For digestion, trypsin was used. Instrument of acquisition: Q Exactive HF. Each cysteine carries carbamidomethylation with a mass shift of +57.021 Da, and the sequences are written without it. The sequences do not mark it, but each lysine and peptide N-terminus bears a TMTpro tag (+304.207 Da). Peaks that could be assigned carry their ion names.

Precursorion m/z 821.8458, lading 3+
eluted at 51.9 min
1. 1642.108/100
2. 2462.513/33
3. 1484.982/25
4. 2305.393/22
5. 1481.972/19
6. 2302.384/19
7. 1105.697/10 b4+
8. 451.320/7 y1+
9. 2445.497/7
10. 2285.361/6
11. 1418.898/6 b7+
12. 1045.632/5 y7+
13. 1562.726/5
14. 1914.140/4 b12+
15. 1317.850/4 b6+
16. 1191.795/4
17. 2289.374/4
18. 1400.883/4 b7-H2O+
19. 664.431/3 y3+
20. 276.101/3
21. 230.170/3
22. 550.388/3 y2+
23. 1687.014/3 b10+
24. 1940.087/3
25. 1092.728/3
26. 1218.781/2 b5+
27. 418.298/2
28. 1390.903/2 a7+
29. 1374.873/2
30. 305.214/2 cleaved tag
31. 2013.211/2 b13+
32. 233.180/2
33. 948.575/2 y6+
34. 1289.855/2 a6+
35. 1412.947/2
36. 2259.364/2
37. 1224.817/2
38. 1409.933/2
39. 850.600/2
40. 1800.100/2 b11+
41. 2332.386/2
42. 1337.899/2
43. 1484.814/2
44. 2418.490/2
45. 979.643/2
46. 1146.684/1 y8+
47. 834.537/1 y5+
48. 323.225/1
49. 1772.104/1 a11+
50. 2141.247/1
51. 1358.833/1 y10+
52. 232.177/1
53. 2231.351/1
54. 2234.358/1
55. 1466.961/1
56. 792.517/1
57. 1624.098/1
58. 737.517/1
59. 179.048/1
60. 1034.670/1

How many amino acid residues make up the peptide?
14 residues long.

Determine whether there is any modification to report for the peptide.
No, none.

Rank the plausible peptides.
RKPDIVTPNGLNVK
Chance of being right: 0.99

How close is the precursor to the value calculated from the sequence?
The m/z should be 821.8458 in theory, so the error is 0.0 ppm.